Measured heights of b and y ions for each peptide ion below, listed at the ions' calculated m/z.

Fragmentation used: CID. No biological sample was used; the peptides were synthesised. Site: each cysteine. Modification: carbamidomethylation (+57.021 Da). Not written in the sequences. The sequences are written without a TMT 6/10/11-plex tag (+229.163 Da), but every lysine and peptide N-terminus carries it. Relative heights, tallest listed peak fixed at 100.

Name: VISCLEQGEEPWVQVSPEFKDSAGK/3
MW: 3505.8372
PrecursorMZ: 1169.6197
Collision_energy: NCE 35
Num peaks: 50
376.276 4 y1
433.297 4 y2
442.323 7 b2
504.334 2 y3
529.355 4 b3
591.366 25 y4
605.863 8 y7++
670.385 1 y8++
689.385 7 b4
706.393 7 y5
718.911 22 y9++
762.427 33 y10++
802.469 14 b5
811.961 16 y11++
875.991 24 y12++
925.525 14 y13++
931.512 22 b6
1018.565 2 y14++
1059.571 29 b7
1063.651 6 y6
1067.091 99 y15++
1116.592 22 b8
1131.612 18 y16++
1196.133 4 y17++
1210.720 7 y7
1224.644 17 y18++
1245.635 25 b9
1288.673 10 y19++
1339.762 4 y8
1353.195 7 y20++
1374.677 100 b10
1401.233 6 b20++
1409.737 6 y21++
1436.815 46 y9
1458.746 33 b21++
1471.730 2 b11
1489.752 8 y22++
1502.262 4 b22++
1523.847 52 y10
1533.268 22 y23++
1537.781 8 b23++
1566.292 5 b24++
1589.810 8 y24++
1622.915 12 y11
1657.809 8 b12
1750.974 17 y12
1756.878 16 b13
1850.042 4 y13
1884.936 6 b14
1984.005 12 b15

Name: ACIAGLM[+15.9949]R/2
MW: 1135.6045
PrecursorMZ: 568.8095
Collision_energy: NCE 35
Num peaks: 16
175.119 17 y1
246.634 5 y4++
301.207 33 b1
322.154 5 y2
418.710 5 y7++
435.238 2 y3
461.238 24 b2
492.260 31 y4
563.297 8 y5
574.322 14 b3
645.359 55 b4
676.381 14 y6
702.381 43 b5
815.465 100 b6
836.412 40 y7
962.500 51 b7

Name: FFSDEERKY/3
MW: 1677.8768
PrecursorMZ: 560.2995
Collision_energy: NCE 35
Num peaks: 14
348.224 21 y3++
377.239 4 b1
412.745 95 y4++
477.266 100 y5++
524.307 5 b2
534.780 1 y6++
539.339 11 y2
570.780 4 b7++
578.296 2 y7++
611.339 3 b3
651.830 4 y8++
726.366 56 b4
855.409 27 b5
984.451 4 b6

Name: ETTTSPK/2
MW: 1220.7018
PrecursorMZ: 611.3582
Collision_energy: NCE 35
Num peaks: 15
331.208 24 y4++
359.213 53 b1
376.276 28 y1
381.732 2 y5++
432.255 5 y6++
460.260 16 b2
473.328 100 y2
560.361 31 y3
561.308 54 b3
661.408 31 y4
662.356 25 b4
749.388 42 b5
762.456 27 y5
846.441 7 b6
863.504 64 y6

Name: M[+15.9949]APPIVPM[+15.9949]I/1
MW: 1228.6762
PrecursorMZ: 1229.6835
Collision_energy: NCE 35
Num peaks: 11
376.190 2 y3
377.206 1 b1
448.243 7 b2
545.295 1 b3
685.395 1 y6
755.432 21 b5
782.448 27 y7
853.485 6 y8
854.501 100 b6
951.553 1 b7
1098.589 7 b8

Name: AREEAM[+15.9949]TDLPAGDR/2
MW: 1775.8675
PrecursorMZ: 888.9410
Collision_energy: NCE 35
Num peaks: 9
515.257 8 y5
628.341 100 y6
715.394 8 b4
801.885 11 b13++
844.416 11 y8
1062.488 6 y10
1149.541 72 b8
1262.625 6 b9
1602.763 28 b13

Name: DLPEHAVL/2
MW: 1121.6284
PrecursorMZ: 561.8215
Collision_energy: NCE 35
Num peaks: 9
345.197 2 b1
411.221 19 b5++
439.266 2 y4
446.740 62 b6++
458.281 1 b2
496.274 100 b7++
555.334 2 b3
684.377 4 b4
821.435 2 b5

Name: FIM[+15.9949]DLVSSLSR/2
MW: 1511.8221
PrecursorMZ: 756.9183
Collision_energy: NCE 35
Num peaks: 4
377.239 50 b1
462.267 50 y4
490.323 50 b2
761.452 100 y7